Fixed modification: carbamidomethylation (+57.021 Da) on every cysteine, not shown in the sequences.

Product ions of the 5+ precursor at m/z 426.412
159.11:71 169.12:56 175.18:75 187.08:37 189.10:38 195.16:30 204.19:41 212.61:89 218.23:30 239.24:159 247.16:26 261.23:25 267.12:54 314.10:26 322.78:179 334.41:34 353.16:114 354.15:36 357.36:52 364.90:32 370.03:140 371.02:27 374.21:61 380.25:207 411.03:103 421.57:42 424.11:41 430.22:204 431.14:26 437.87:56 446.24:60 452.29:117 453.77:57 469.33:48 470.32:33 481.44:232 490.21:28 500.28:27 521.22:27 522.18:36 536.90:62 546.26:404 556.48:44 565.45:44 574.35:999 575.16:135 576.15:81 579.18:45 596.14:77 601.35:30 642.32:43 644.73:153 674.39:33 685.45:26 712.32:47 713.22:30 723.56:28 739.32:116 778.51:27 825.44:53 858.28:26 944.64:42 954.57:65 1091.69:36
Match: THNVCASAPVHEIHESALR
Match probability: 99%
Formula: C89H142N30O29S
Theoretical neutral mass: 2127.0280 Da
Share of listed intensity explained: 28%
Bond coverage: 10 of 18
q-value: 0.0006
Source protein: Centriole, cilia and spindle-associated protein (CCSAP, Q6IQ19)
Residues: 201-219
Taxon: Homo sapiens
Order not shown by the fragments: T1-H2, C5-A6, S7-A8, P9-V10, I13-E15, S16-L18
Ion assignments: [(175.18, "y1"), (239.24, "b2"), (353.16, "b3"), (354.15, "b3 iso1"), (430.22, "y11(3+)"), (446.24, "y4"), (452.29, "b4"), (546.26, "y9(2+)"), (644.73, "y11(2+)"), (723.56, "y13(2+)"), (825.44, "y7"), (954.57, "y8"), (1091.69, "y9")]

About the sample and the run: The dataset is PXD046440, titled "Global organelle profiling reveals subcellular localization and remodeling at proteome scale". Species in the dataset: Homo sapiens and Human coronavirus OC43. The study maps the subcellular location of human proteins by immuno-capture of organelles and subcellular structures from HEK293 cells carrying CRISPR-introduced endogenous tags, followed by mass spectrometry. It also profiles how protein localization changes after infection with coronavirus OC43. A centrifugation-based nuclear/organelle/cytosol fractionation complements the immunoprecipitations. Experimental condition: strain: HEK293; material: cells. Digestion of the proteins employed trypsin. Tandem mass spectra were obtained on Orbitrap Fusion Lumos by means of HCD fragmentation. Fragments were measured at unit resolution, so match them within 0.5 m/z.